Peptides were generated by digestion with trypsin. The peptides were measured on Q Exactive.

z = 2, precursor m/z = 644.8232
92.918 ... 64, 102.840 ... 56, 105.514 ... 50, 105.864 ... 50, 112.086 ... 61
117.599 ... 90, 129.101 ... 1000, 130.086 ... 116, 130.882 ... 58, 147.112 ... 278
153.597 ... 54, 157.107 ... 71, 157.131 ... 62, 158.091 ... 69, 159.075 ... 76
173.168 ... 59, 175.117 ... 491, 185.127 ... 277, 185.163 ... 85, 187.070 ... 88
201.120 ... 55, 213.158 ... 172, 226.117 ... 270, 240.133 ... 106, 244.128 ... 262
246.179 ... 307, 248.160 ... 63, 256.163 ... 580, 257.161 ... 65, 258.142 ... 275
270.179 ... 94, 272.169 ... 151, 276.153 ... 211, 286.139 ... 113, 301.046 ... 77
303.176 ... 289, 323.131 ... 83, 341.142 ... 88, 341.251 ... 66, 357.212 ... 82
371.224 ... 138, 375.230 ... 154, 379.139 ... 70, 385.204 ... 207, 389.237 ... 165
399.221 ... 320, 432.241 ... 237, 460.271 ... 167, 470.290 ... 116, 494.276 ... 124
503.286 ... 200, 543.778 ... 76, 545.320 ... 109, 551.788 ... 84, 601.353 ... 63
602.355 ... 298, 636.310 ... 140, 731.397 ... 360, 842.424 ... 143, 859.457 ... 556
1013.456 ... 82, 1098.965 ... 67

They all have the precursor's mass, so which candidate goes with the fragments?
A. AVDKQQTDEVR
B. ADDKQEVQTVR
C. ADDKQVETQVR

(B)
Ion matches (b and y): 2 for A, 9 for B and 7 for C.

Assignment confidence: almost certain, 99%
Assignments: y(7) (859.457) | y(1) (175.117) | y(6) (731.397) | y(5) (602.355) | y(4) (503.286) | y(3) (375.230) | y(7)-NH3 (842.424) | precursor-NH3 2+ (636.310) | y(8) 2+ (494.276) | b(2) (187.070) | y(9) 2+ (551.788) | a(2) (159.075) | y(1)-H2O (157.107) | y(1)-NH3 (158.091) | y(2)-NH3 (257.161) | imm. R-NH3 (112.086)